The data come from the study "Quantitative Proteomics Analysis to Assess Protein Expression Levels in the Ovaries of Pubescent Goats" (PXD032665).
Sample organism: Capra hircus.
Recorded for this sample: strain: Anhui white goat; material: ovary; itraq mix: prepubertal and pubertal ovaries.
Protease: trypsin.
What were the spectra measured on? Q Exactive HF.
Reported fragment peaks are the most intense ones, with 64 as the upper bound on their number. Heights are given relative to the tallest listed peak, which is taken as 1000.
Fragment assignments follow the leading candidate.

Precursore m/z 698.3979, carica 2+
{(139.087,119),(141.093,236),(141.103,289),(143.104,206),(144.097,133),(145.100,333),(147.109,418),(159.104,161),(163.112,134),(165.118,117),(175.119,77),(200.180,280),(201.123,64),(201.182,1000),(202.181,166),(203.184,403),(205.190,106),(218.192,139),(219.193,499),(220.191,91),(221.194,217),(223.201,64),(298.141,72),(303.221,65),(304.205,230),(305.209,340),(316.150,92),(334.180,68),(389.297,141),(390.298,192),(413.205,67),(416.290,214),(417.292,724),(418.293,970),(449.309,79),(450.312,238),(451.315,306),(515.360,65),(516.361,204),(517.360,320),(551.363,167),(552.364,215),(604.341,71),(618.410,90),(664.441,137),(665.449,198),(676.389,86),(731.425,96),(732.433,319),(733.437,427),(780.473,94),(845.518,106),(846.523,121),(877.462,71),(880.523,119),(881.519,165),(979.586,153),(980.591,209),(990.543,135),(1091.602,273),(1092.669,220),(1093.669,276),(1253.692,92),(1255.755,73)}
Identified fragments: y1 +R (175.12), y6 (604.34), y8 +C[+71.0371]V (877.46), y9 +L (990.54)
Best hit: [+304.2054]-TLC[+71.0371]VLTGASR
Estimated confidence: 0.40